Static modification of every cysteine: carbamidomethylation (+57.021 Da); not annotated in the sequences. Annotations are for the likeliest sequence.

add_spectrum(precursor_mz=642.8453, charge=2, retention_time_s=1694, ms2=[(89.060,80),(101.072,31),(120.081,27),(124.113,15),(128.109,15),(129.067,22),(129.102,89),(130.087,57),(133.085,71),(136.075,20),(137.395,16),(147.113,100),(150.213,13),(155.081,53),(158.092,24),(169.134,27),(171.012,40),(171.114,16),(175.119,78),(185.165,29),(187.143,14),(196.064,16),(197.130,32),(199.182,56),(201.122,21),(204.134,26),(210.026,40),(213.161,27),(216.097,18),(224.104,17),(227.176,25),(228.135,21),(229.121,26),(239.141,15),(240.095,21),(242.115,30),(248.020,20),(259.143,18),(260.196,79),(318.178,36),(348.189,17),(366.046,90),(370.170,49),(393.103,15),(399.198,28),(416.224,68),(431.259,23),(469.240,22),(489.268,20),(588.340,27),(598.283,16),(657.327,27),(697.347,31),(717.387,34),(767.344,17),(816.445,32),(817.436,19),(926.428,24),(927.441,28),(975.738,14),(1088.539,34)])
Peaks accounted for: 147.11 = y1 +K | 260.20 = y2 +I | 489.27 = y4 +ND | 588.34 = y5 +V | 717.39 = y6 +E | 816.45 = y7 +V | 1088.54 = y10 +GSQ | 197.13 = b2 +VP | 469.24 = b5 +GSQ | 697.35 = b7 +VE | 129.10 = y1-H2O | 130.09 = y1-NH3 | 169.13 = a2 | 224.10 = int(PGS-H2O) | 242.12 = int(PGS) | 370.17 = int(PGSQ) | 598.28 = int(PGSQVE) | 101.07 = Imm-Q
Sequence: VPGSQVEVNDIK (0.99)
Theoretical neutral mass: 1283.6721 Da
Mass error: +3.0 ppm
Intensity explained: 36%
Bonds covered: 7 of 11
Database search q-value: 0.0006
Protein match: SLIT-ROBO Rho GTPase-activating protein 3 (Srgap3, Q812A2)
Location: 543-554

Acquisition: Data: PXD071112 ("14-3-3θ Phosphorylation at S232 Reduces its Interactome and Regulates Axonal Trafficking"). The biological material was derived from Mus musculus. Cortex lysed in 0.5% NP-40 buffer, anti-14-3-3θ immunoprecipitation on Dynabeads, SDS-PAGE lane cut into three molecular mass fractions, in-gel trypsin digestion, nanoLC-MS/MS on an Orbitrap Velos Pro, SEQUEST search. Conditions of this sample: material: cerebral cortex; genotype: Cre control; sex: female; time: 3 months of age; extract: anti-14-3-3θ immunoprecipitation. Digestion of the proteins employed trypsin. Run on LTQ Orbitrap Velos, fragmented with HCD.